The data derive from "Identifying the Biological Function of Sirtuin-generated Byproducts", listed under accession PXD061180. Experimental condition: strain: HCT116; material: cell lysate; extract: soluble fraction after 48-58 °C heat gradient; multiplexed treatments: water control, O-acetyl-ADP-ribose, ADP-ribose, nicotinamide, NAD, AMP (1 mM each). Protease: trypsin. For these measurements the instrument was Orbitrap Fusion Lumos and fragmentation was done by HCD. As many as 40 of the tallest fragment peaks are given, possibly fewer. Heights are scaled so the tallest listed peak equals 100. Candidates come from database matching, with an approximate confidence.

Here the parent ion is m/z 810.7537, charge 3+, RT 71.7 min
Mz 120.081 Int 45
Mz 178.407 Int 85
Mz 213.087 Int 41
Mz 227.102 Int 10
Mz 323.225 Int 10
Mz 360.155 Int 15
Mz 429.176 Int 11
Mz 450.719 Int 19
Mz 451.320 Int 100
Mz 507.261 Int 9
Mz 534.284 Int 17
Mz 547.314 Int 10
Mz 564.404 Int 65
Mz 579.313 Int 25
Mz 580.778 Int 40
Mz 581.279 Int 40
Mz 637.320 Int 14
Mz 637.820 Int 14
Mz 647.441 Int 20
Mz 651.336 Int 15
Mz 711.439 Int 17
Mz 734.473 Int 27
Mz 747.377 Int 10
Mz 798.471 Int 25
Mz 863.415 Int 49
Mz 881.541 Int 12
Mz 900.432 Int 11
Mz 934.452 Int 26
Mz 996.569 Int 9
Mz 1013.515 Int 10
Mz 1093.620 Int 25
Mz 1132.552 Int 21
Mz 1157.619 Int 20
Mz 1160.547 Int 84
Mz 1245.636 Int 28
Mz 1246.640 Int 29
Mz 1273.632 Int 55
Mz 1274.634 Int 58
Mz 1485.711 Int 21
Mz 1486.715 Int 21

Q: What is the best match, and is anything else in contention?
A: (ac)-AFPHRPDAPELPDFSM(ox)LK(tmtpro) (near certain, 99%)

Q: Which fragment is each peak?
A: 120.081 (F immonium), 213.087 (internal PD), 227.102 (internal PE), 360.155 (internal PDF), 451.320 (y1), 547.314 (y7-CH4SO^2+), 564.404 (y2), 579.313 (y7^2+), 580.778 (b10^2+), 581.279 (b10^2+ M+1), 637.320 (b11^2+), 637.820 (b11^2+ M+1), 647.441 (y3-CH4SO), 651.336 (b5), 711.439 (y3), 734.473 (y4-CH4SO), 798.471 (y4), 863.415 (b7), 881.541 (y5-CH4SO), 934.452 (b8), 996.569 (y6-CH4SO), 1093.620 (y7-CH4SO), 1132.552 (a10), 1157.619 (y7), 1160.547 (b10), 1245.636 (a11), 1246.640 (a11 M+1), 1273.632 (b11), 1274.634 (b11 M+1), 1485.711 (b13), 1486.715 (b13 M+1)

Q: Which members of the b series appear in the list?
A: b5, b7, b8, b10, b11 and b13.

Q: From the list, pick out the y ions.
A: y1, y2, y3, y4 and y7.

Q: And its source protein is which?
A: Vacuolar protein sorting-associated protein 33B (VPS33B, Q9H267), residues 2 to 19.

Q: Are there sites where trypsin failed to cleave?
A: No missed sites.